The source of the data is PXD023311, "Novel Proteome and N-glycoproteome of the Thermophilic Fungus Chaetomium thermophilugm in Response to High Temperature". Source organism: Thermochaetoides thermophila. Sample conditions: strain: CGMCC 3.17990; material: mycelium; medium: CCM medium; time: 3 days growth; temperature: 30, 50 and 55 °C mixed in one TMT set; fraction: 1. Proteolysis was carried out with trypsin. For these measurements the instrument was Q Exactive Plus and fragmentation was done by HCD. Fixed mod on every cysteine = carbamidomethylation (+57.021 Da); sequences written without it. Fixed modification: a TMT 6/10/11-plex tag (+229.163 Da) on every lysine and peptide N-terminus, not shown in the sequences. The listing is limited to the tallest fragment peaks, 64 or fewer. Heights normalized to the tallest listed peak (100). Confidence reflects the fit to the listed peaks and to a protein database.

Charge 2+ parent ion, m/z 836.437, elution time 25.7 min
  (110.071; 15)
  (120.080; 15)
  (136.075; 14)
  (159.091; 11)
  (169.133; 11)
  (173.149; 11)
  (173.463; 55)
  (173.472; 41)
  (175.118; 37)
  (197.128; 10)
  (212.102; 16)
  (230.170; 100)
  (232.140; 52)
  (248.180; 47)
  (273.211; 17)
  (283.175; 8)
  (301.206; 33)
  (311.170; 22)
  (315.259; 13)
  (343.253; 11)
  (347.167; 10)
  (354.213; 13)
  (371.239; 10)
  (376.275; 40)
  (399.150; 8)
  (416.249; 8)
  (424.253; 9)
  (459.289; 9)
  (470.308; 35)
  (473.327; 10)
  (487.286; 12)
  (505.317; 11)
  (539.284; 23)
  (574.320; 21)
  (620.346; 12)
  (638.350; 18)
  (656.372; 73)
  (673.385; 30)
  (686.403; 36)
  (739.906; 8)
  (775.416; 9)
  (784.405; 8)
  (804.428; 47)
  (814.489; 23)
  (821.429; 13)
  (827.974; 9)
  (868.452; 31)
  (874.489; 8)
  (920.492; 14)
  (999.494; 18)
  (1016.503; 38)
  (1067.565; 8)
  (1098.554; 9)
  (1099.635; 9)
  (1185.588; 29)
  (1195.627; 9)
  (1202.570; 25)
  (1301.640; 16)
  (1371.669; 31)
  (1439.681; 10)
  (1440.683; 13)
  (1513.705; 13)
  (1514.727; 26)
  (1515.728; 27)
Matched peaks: y1+ 175.118 | y3+ 371.239 | y4+ 470.308 | y6+ 656.372 | y8+ 868.452 | y9+ 999.494 | y10+ 1098.554 | y11+ 1185.588 | y12+ 1371.669 | b1+ 301.206 | b2+ 487.286 | b3+ 574.320 | b4+ 673.385 | b5+ 804.428 | b7+ 1016.503 | b9+ 1202.570 | b10+ 1301.640 | y3-NH3+ 354.213 | a1+ 273.211 | a2+ 459.289 | internal VP-CO 169.133 | internal VP 197.128 | internal PDGE 399.150 | immonium W 159.091 | tag ion 230.170
Leading candidate: AWSVMPDGEVPVR
How sure: 99%
Mods: only the fixed ones
Elemental formula: C72[13C]4H119N18[15N]O21S
Calculated mass: 1670.8653 Da
Matched intensity: 49%
Organism: Chaetomium thermophilum
Measured neutral mass: 1670.859 Da